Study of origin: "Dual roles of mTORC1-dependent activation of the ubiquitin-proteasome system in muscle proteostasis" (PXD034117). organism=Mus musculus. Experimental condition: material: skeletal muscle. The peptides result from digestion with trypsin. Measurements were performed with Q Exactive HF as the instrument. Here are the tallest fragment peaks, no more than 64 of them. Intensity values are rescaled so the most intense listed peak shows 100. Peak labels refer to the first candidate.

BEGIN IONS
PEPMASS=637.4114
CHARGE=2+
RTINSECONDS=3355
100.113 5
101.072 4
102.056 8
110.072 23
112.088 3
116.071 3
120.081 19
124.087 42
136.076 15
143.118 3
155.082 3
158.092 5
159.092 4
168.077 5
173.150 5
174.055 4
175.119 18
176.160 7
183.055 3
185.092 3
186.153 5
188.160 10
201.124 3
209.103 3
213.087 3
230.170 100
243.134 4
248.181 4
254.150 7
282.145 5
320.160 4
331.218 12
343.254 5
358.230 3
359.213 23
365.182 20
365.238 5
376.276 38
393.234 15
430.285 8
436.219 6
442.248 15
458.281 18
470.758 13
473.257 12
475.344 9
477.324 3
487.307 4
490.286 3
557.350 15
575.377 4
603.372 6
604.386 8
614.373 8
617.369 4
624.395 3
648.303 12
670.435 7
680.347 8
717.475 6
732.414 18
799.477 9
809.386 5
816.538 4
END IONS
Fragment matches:
mz,ion
102.056,Imm-E
230.170,cleaved tag
331.218,a(1)
359.213,b(1)
376.276,y(1)
430.285,a(2)
458.281,b(2)
475.344,y(2)
557.350,b(3)
604.386,y(3)
670.435,b(4)
717.475,y(4)
799.477,b(5)
816.538,y(5)
Proposed sequence: [TMT6plex]-EVVLEVK[TMT6plex] (very high, 99%)
Modifications: a TMT 6/10/11-plex tag on the N-terminus and a TMT 6/10/11-plex tag on K7; Calculated mass: 1272.8059 Da; Mass error: +1.9 ppm; Share of listed intensity explained: 40%; Backbone bonds with an ion: 6 of 6; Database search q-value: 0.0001; Source protein: Alpha-1-syntrophin (Snta1, Q61234); Taxon: Mus musculus; Precursor neutral mass: 1272.808 Da; Order not fixed by the main ion series: none